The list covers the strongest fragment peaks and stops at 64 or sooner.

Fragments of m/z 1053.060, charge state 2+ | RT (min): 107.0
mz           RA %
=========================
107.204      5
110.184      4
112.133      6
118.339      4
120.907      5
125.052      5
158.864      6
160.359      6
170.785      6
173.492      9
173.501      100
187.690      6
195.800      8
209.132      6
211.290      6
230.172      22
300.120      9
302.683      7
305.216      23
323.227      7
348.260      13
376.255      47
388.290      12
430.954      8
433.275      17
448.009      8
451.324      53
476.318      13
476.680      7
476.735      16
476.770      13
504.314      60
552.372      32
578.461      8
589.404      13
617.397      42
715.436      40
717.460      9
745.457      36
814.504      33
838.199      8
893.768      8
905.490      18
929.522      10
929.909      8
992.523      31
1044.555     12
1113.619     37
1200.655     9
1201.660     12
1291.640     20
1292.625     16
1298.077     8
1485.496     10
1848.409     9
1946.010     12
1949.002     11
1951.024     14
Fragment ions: 451.324 -> y1, 552.372 -> y2, 715.436 -> y3, 814.504 -> y4, 1113.619 -> y7, 1200.655 -> y8, 376.255 -> b1, 433.275 -> b2, 504.314 -> b3, 617.397 -> b4, 745.457 -> b5, 905.490 -> b6, 992.523 -> b7, 1291.640 -> b10, 348.260 -> a1, 476.318 -> a3, 589.404 -> a4, 717.460 -> a5, 1044.555 -> precursor-NH3^2, 300.120 -> internal PSD, 305.216 -> whole tag, 1201.660 -> y8 isotope
Call: [TMTpro]-AGALQC[Carbamidomethyl]SPSDVYTK[TMTpro]
Assignment confidence: firm, 99%
Modifications: a TMTpro tag on the N-terminus, carbamidomethylation on C6 and a TMTpro tag on K14 | Intensity explained: 59% | Bonds covered: 11 of 13 | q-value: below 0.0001 | Taxon: Mus musculus | Observed mass: 2104.105 Da

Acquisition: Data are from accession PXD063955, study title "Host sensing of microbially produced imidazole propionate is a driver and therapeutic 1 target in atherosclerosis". Species: Mus musculus. The digest was prepared with trypsin. Measured on Orbitrap Fusion (HCD).